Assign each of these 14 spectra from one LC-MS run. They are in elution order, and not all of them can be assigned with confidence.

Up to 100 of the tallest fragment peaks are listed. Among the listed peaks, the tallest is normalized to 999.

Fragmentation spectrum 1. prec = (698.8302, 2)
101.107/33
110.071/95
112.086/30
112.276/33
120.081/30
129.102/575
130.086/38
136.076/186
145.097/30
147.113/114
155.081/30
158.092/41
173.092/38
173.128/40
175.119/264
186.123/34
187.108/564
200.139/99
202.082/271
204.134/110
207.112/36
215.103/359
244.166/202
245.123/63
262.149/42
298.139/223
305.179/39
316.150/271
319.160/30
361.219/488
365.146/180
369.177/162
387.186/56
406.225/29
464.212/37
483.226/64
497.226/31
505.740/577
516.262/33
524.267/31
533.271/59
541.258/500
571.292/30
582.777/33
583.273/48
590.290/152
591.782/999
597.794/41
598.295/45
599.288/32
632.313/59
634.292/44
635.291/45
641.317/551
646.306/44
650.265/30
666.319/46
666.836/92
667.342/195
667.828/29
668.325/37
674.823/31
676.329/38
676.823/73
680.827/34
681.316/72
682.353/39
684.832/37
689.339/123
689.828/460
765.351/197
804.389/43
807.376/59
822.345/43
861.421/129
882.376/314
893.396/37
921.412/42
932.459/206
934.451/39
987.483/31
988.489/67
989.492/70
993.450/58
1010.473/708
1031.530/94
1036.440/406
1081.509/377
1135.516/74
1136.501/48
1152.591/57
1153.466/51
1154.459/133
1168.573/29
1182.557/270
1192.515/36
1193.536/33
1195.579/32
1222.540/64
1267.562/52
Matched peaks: 147.11 -> y1 | 204.13 -> y2 | 305.18 -> y3 | 406.23 -> y4 | 667.34 -> y6 | 804.39 -> y7 | 861.42 -> y8 | 932.46 -> y9 | 1031.53 -> y10 | 516.26 -> y10^2 | 597.79 -> y11^2 | 202.08 -> b2 | 365.15 -> b3 | 464.21 -> b4 | 1192.52 -> b11 | 129.10 -> y1-H2O | 130.09 -> y1-NH3 | 186.12 -> y2-H2O | 187.11 -> y2-NH3 | 646.31 -> y12-NH3^2 | 689.34 -> parent-H2O^2 | 689.83 -> parent-NH3^2 | 101.11 -> immonium K | 110.07 -> immonium H | 120.08 -> immonium F | 136.08 -> immonium Y | 598.30 -> y11^2 13C
Putative IDs:
  SNYVAGHNFTTGK isolated at M+1, probability 90%

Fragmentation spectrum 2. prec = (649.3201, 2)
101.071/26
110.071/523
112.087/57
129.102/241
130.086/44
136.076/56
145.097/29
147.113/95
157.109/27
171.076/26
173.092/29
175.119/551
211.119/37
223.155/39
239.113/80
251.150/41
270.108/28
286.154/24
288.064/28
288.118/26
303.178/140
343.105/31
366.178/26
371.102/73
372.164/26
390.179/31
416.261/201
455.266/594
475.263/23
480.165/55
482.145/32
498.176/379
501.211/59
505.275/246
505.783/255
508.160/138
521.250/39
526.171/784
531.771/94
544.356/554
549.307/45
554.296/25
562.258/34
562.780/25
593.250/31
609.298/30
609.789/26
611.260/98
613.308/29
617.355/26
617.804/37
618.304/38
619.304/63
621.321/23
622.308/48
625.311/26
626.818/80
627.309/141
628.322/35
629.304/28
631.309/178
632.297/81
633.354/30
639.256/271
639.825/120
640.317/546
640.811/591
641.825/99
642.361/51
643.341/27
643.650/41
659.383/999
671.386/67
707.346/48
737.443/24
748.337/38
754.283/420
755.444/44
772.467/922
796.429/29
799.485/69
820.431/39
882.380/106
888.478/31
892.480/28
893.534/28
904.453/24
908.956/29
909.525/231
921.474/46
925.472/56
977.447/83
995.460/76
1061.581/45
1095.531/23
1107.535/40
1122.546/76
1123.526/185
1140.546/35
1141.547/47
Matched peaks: 175.12 -> y1 | 303.18 -> y2 | 416.26 -> y3 | 544.36 -> y4 | 659.38 -> y5 | 772.47 -> y6 | 909.53 -> y7 | 455.27 -> y7^2 | 549.31 -> y9^2 | 288.06 -> b3 | 526.17 -> b5 | 639.26 -> b6 | 754.28 -> b7 | 882.38 -> b8 | 995.46 -> b9 | 1123.53 -> b10 | 562.26 -> b10^2 | 157.11 -> y1-H2O | 286.15 -> y2-NH3 | 642.36 -> y5-NH3 | 755.44 -> y6-NH3 | 371.10 -> b4-H2O | 508.16 -> b5-H2O | 977.45 -> b9-H2O | 498.18 -> a5 | 611.26 -> a6 | 1095.53 -> a10 | 640.32 -> parent-H2O^2 | 640.81 -> parent-NH3^2 | 211.12 -> internal-TH-CO | 223.16 -> internal-HI-CO | 239.11 -> internal-TH | 251.15 -> internal-HI | 366.18 -> internal-HID | 101.07 -> immonium Q | 110.07 -> immonium H | 112.09 -> immonium R-NH3
Putative IDs:
  C(+39.99)GSTHIDKLQR, probability 75%

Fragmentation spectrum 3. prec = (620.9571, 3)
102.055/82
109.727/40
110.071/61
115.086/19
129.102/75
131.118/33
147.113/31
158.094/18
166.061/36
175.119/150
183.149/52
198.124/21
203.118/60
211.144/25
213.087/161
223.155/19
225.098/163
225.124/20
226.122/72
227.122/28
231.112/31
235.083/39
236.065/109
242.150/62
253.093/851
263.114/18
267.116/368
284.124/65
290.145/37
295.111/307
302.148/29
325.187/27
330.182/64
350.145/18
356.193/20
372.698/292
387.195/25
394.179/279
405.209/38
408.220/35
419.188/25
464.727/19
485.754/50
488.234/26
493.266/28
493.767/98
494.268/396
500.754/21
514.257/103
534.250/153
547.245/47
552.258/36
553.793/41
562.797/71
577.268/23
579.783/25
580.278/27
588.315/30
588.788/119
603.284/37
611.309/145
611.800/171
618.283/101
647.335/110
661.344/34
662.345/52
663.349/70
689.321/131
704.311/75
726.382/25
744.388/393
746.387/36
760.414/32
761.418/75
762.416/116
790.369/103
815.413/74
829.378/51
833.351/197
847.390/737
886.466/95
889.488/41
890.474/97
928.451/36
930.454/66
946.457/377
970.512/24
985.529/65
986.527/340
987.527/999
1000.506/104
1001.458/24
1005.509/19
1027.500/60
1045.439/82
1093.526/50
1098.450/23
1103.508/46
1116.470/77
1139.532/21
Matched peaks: 175.12 -> y1 | 405.21 -> y3 | 534.25 -> y4 | 647.34 -> y5 | 744.39 -> y6 | 372.70 -> y6^2 | 408.22 -> y7^2 | 930.45 -> y8 | 1027.50 -> y9 | 514.26 -> y9^2 | 488.23 -> b4 | 704.31 -> b6 | 833.35 -> b7 | 1045.44 -> b9 | 1116.47 -> b10 | 158.09 -> y1-NH3 | 387.20 -> y3-H2O | 726.38 -> y6-H2O | 1098.45 -> b10-H2O | 102.06 -> immonium E
Putative IDs:
  KEETSEEPDAPIETER isolated at M+1, probability 99%

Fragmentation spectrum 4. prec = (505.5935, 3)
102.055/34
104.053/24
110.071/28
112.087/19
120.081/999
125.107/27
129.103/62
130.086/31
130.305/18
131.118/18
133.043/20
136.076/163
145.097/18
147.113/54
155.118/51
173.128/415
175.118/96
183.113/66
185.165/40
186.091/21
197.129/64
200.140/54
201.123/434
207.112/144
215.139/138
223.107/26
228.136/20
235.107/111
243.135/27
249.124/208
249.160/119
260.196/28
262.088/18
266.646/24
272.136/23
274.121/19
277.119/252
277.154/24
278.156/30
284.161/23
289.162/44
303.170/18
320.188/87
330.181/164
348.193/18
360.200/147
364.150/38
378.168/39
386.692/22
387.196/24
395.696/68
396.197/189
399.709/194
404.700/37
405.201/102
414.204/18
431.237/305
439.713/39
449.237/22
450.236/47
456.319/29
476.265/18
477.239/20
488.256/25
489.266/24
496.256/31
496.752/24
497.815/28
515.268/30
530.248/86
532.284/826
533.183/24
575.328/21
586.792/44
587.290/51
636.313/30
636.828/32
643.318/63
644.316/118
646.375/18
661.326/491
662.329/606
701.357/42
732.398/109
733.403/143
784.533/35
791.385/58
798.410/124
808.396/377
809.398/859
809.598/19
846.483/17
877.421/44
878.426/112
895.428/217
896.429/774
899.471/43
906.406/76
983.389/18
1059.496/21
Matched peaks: 175.12 -> y1 | 701.36 -> y6 | 798.41 -> y7 | 399.71 -> y7^2 | 899.47 -> y8 | 450.24 -> y8^2 | 1059.50 -> y9 | 530.25 -> y9^2 | 586.79 -> y10^2 | 636.31 -> y11^2 | 243.14 -> b2 | 661.33 -> b12-H2O^2 | 102.06 -> a1 | 215.14 -> a2 | 112.09 -> immonium R-NH3 | 133.04 -> immonium C(cam) | 587.29 -> y10^2 13C
Putative IDs:
  EIVLC(+57.02)TPPDKEGR isolated at M+1, probability 60%

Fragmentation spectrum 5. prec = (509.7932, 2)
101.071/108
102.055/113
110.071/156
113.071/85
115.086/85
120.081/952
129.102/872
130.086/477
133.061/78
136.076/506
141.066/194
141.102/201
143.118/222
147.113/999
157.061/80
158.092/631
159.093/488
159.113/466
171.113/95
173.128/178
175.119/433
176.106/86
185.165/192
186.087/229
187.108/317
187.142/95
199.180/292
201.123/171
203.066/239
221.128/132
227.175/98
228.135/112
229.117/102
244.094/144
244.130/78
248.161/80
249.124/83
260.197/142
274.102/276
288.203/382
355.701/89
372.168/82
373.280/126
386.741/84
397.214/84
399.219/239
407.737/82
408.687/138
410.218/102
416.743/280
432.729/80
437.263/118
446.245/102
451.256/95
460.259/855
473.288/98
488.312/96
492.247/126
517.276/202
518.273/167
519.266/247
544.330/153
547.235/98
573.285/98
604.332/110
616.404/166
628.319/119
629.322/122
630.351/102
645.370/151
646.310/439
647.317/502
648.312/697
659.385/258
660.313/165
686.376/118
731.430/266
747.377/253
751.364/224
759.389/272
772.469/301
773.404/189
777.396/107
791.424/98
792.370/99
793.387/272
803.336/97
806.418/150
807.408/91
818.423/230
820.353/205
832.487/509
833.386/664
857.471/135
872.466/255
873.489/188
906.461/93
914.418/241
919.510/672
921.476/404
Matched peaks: 147.11 -> y1 | 260.20 -> y2 | 373.28 -> y3 | 488.31 -> y4 | 616.40 -> y5 | 731.43 -> y6 | 832.49 -> y7 | 416.74 -> y7^2 | 919.51 -> y8 | 460.26 -> y8^2 | 187.11 -> b2 | 646.31 -> b6 | 759.39 -> b7 | 872.47 -> b8 | 129.10 -> y1-H2O | 130.09 -> y1-NH3 | 407.74 -> y7-H2O^2 | 451.26 -> y8-H2O^2 | 159.11 -> a2
Putative IDs:
  VSTDKDLIK, probability 99%

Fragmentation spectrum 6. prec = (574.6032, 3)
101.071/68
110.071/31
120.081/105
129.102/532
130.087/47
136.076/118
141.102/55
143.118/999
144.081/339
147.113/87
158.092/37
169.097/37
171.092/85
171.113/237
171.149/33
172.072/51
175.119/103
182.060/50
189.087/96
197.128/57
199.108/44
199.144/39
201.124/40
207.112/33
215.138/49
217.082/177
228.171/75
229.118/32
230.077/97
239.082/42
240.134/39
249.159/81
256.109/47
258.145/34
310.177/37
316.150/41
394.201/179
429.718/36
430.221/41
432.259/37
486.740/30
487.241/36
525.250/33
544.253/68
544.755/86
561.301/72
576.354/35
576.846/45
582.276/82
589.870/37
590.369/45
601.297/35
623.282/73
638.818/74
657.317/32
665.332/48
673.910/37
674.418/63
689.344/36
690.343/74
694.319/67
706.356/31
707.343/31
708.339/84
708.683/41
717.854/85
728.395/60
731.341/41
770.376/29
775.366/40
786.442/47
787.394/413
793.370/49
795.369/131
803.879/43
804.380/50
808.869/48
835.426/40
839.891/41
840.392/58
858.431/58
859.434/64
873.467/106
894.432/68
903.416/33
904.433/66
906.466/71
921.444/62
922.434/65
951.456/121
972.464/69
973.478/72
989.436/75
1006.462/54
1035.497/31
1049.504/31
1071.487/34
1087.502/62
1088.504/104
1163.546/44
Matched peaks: 147.11 -> y1 | 310.18 -> y2 | 1049.50 -> y8 | 1163.55 -> y9 | 582.28 -> y9^2 | 638.82 -> y10^2 | 689.34 -> y11^2 | 717.85 -> y12^2 | 775.37 -> y13^2 | 803.88 -> y14^2 | 172.07 -> b2 | 129.10 -> y1-H2O | 130.09 -> y1-NH3 | 795.37 -> y14-NH3^2 | 120.08 -> immonium F | 136.08 -> immonium Y | 804.38 -> y14^2 13C
Putative IDs:
  NGDGTINSADRYFYK isolated at M+1, probability 90%

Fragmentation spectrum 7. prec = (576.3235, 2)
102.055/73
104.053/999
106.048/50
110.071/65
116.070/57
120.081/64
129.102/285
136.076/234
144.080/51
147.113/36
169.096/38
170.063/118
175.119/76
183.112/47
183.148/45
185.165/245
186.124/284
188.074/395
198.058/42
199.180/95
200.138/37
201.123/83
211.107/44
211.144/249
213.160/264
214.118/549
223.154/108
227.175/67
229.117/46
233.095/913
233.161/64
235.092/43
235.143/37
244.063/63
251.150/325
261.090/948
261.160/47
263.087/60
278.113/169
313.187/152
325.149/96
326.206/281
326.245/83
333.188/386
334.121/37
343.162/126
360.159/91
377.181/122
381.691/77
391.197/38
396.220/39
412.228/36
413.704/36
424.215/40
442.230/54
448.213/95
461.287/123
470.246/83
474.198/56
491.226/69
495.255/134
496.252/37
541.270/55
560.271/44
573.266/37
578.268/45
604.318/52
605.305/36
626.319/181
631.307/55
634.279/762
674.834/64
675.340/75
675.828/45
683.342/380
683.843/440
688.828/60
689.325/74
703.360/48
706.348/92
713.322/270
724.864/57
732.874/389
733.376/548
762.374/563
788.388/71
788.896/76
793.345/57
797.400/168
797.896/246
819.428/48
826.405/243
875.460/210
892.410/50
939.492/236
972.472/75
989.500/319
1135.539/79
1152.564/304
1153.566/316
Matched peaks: 147.11 -> y1 | 412.23 -> y3 | 541.27 -> y4 | 713.32 -> y6 | 826.41 -> y7 | 413.70 -> y7^2 | 939.49 -> y8 | 470.25 -> y8^2 | 213.16 -> b2 | 326.25 -> b3 | 129.10 -> y1-H2O | 185.17 -> a2 | 102.06 -> immonium E | 110.07 -> immonium H
Putative IDs:
  VLLLGDEHQK, probability 60%

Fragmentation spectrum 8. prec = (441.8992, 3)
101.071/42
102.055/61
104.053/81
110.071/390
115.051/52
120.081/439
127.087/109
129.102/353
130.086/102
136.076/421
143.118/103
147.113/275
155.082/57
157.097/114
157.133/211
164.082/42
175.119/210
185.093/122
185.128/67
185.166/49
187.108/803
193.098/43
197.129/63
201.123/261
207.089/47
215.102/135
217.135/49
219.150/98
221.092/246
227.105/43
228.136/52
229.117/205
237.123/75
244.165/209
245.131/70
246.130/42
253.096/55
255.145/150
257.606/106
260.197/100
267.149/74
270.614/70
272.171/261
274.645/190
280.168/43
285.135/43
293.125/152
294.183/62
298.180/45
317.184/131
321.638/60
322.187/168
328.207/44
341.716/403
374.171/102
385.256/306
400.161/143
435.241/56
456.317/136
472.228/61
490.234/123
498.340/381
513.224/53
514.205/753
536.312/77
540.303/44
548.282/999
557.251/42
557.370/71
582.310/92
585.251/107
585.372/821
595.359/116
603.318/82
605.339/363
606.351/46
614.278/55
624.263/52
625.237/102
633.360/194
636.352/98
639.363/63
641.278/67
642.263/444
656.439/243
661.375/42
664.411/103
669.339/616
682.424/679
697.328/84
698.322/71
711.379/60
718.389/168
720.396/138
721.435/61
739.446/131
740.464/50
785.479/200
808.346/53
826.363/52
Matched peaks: 175.12 -> y1 | 272.17 -> y2 | 385.26 -> y3 | 498.34 -> y4 | 585.37 -> y5 | 682.42 -> y6 | 341.72 -> y6^2 | 739.45 -> y7 | 253.10 -> b2 | 400.16 -> b3 | 514.21 -> b4 | 257.61 -> b4^2 | 293.13 -> b5^2 | 642.26 -> b6 | 321.64 -> b6^2 | 255.15 -> y2-NH3 | 664.41 -> y6-H2O | 721.44 -> y7-H2O | 625.24 -> b6-NH3 | 110.07 -> immonium H | 120.08 -> immonium F
Putative IDs:
  HN(+0.98)FNAGPSILPR, probability 98%

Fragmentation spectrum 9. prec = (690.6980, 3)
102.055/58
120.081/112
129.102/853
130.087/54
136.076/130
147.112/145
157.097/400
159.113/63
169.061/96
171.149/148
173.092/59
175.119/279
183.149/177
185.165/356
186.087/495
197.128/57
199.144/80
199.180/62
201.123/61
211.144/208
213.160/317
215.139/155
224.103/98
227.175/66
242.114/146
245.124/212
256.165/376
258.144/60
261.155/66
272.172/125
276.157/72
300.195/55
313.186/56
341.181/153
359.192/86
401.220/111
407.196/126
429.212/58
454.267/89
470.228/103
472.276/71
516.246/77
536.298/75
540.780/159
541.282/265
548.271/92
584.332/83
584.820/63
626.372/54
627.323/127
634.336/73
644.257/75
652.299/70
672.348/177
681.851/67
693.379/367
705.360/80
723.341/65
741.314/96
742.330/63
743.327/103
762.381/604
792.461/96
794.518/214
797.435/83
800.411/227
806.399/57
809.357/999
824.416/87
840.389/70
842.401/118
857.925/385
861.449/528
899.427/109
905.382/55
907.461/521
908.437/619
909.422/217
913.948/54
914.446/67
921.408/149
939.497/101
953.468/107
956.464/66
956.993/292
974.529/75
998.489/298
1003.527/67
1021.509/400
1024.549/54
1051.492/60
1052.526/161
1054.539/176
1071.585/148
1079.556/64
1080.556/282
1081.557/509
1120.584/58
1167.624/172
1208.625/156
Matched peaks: 147.11 -> y1 | 276.16 -> y2 | 407.20 -> y3 | 705.36 -> y6 | 762.38 -> y7 | 861.45 -> y8 | 974.53 -> y9 | 1071.59 -> y10 | 536.30 -> y10^2 | 800.41 -> y14^2 | 857.93 -> y15^2 | 907.46 -> y16^2 | 956.99 -> y17^2 | 157.10 -> b2 | 256.17 -> b3 | 998.49 -> b9 | 548.27 -> b10^2 | 1208.63 -> b11 | 130.09 -> y1-NH3 | 258.14 -> y2-H2O | 953.47 -> b18-NH3^2 | 129.10 -> a2 | 102.06 -> immonium E
Putative IDs:
  GVVVDERNEPIVGANIMEK isolated at M+1, probability 99%

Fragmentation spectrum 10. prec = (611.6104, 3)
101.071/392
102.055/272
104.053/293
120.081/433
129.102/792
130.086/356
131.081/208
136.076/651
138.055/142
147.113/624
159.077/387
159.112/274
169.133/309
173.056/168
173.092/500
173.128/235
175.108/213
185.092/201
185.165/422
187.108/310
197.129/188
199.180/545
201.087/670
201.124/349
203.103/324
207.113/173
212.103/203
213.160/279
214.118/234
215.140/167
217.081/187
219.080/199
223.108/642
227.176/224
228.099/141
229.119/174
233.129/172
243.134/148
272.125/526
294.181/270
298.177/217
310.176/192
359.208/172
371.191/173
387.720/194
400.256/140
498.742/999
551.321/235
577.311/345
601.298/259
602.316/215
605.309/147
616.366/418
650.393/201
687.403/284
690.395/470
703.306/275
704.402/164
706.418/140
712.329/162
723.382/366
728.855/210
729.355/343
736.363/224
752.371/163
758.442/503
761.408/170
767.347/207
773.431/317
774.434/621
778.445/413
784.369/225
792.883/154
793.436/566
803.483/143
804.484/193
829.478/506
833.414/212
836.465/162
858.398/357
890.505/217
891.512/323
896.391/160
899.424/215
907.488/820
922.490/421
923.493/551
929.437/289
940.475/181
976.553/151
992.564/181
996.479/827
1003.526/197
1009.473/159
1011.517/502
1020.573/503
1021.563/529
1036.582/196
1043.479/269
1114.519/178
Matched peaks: 147.11 -> y1 | 310.18 -> y2 | 601.30 -> y4 | 729.36 -> y5 | 858.40 -> y6 | 929.44 -> y7 | 1043.48 -> y8 | 1114.52 -> y9 | 173.06 -> b2 | 272.13 -> b3 | 371.19 -> b4 | 129.10 -> y1-H2O | 130.09 -> y1-NH3 | 712.33 -> y5-NH3 | 101.07 -> immonium Q | 102.06 -> immonium E | 104.05 -> immonium M | 136.08 -> immonium Y
Putative IDs:
  GDVVTDMANAEQYQYK isolated at M+1, probability 99%

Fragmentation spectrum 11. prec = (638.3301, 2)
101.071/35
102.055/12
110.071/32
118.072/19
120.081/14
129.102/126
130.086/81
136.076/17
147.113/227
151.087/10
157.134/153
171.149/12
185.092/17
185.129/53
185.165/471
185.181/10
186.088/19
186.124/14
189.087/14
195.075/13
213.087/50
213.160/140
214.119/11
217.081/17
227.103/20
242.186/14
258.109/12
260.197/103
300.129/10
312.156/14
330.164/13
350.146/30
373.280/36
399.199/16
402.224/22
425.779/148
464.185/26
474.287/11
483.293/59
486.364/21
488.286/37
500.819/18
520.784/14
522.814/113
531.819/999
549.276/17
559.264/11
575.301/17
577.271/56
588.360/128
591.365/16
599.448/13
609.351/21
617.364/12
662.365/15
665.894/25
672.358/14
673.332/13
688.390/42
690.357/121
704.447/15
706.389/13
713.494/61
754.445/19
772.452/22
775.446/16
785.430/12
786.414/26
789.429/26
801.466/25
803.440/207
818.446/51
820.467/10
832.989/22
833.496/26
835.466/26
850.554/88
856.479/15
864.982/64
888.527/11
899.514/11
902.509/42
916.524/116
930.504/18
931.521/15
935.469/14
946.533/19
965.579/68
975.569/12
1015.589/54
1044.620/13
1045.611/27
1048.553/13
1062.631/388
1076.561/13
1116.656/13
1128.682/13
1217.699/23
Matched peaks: 147.11 -> y1 | 260.20 -> y2 | 575.30 -> y5 | 688.39 -> y6 | 801.47 -> y7 | 930.50 -> y8 | 217.08 -> b2 | 129.10 -> y1-H2O | 130.09 -> y1-NH3 | 242.19 -> y2-H2O | 520.78 -> y9-H2O^2 | 189.09 -> a2 | 101.07 -> immonium Q | 102.06 -> immonium E
Putative IDs:
  TDQELLDEALK isolated at M+1, probability 90%

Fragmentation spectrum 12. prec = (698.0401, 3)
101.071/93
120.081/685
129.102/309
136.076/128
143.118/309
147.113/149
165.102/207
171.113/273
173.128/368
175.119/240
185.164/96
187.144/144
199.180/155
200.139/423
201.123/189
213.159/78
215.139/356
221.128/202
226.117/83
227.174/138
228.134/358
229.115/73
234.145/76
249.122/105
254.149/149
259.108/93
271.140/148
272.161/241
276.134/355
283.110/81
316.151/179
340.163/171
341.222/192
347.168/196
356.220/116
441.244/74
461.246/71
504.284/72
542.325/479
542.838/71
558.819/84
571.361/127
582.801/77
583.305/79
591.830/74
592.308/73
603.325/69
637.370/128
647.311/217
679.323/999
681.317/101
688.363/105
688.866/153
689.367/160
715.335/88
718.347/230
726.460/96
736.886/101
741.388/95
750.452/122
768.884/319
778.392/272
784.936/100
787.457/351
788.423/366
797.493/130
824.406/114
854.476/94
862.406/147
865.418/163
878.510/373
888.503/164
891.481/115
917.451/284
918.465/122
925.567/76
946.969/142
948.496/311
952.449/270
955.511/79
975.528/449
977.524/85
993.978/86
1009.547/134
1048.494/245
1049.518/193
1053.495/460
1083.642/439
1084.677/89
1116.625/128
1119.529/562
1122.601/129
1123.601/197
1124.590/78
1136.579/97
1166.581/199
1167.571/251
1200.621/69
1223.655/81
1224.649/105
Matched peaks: 175.12 -> y1 | 679.32 -> y5 | 340.16 -> y5^2 | 778.39 -> y6 | 891.48 -> y7 | 948.50 -> y8 | 1136.58 -> y10 | 741.39 -> b8 | 854.48 -> b9 | 1200.62 -> b13 | 254.15 -> internal-SAL-H2O | 272.16 -> internal-SAL | 120.08 -> immonium F
Putative IDs:
  GSPVKNSALTSTGLVPFMER isolated at M+1, probability 90%

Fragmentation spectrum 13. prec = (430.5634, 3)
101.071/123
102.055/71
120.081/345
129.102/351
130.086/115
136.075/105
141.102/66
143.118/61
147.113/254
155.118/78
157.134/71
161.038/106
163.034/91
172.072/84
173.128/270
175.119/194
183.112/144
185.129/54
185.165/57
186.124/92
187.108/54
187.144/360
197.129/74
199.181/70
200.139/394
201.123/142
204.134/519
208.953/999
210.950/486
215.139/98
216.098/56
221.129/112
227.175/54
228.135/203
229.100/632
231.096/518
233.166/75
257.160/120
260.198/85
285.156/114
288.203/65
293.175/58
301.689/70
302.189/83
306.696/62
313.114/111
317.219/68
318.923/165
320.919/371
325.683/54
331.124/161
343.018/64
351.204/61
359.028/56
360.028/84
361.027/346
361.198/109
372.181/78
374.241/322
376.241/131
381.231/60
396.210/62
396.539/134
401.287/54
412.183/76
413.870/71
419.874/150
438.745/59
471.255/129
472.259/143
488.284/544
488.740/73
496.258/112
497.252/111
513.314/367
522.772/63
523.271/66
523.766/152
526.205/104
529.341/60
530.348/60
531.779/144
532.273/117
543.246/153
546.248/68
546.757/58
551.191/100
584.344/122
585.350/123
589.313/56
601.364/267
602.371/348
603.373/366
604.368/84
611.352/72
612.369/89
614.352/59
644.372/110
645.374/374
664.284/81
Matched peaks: 175.12 -> y1 | 288.20 -> y2 | 513.31 -> y4 | 257.16 -> y4^2 | 438.75 -> y7^2 | 496.26 -> y8^2 | 531.78 -> y9^2 | 228.14 -> b2 | 664.28 -> b6 | 522.77 -> y9-H2O^2 | 523.27 -> y9-NH3^2 | 200.14 -> a2 | 101.07 -> immonium Q
Putative IDs:
  NLADDILPQLR, carrying a sodium ion in place of a proton (+21.982 Da) at an undetermined site, probability 40%

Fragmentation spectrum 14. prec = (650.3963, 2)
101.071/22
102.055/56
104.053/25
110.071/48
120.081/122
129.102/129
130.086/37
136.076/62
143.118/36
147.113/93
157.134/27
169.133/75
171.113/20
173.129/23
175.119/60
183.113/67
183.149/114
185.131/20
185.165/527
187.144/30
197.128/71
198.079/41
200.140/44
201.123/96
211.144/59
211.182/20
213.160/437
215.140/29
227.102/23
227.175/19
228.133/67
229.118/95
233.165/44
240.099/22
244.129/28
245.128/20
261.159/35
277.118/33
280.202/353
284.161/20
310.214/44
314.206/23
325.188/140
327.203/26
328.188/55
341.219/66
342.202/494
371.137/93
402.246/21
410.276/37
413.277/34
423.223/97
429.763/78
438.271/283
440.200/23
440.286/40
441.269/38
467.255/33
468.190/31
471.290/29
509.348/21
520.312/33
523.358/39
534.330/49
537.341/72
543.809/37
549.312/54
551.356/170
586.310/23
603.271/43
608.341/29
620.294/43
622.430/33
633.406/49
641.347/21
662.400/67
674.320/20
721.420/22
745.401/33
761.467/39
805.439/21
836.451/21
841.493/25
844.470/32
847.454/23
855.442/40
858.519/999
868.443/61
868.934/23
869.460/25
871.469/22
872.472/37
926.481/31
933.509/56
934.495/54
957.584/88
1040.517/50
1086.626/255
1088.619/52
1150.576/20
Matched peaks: 175.12 -> y1 | 402.25 -> y3 | 549.31 -> y4 | 662.40 -> y5 | 761.47 -> y6 | 858.52 -> y7 | 429.76 -> y7^2 | 957.58 -> y8 | 1086.63 -> y9 | 213.16 -> b2 | 342.20 -> b3 | 441.27 -> b4 | 841.49 -> y7-NH3 | 520.31 -> b5-H2O | 185.17 -> a2 | 314.21 -> a3 | 413.28 -> a4 | 169.13 -> internal-VP-CO | 197.13 -> internal-VP | 200.14 -> internal-IN-CO | 201.12 -> internal-VE-CO | 228.13 -> internal-IN | 229.12 -> internal-VE | 233.17 -> internal-IF-CO | 261.16 -> internal-IF | 310.21 -> internal-PVI | 328.19 -> internal-VEV | 102.06 -> immonium E | 120.08 -> immonium F
Putative IDs:
  IVEVPVIFINR isolated at M+1, probability 99%

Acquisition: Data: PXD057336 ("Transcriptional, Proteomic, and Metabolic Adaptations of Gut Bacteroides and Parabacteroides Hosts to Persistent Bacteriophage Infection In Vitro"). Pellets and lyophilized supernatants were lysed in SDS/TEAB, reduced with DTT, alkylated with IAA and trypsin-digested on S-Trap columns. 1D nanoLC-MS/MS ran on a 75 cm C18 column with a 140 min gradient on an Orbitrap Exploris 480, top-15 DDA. Protease used: trypsin. Instrument: Orbitrap Exploris 480; fragmentation: HCD.